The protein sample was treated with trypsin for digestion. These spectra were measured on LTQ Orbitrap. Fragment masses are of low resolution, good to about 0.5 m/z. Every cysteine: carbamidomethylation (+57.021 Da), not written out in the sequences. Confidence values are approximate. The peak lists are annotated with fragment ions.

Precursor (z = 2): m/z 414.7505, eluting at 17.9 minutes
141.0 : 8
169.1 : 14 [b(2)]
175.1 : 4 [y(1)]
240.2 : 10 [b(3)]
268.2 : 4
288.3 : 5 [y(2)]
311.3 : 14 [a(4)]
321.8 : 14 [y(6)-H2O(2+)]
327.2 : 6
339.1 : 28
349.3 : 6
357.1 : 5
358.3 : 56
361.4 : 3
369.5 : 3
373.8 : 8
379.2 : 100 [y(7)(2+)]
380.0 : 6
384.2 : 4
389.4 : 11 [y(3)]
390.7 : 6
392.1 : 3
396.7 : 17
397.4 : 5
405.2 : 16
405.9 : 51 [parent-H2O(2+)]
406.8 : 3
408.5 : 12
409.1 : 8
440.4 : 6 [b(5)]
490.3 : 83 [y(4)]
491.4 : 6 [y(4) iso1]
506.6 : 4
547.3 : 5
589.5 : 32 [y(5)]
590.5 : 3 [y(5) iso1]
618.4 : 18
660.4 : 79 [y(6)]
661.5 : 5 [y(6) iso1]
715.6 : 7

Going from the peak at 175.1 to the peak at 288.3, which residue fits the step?
The gap comes to 113.2. The residue that fits is leucine or isoleucine (L/I), residue mass 113.1.

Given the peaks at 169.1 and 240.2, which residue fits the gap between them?
Spacing 71.1 -> alanine (A), residue mass 71.0.

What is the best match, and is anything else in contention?
APAVTTIR (confident, 99%)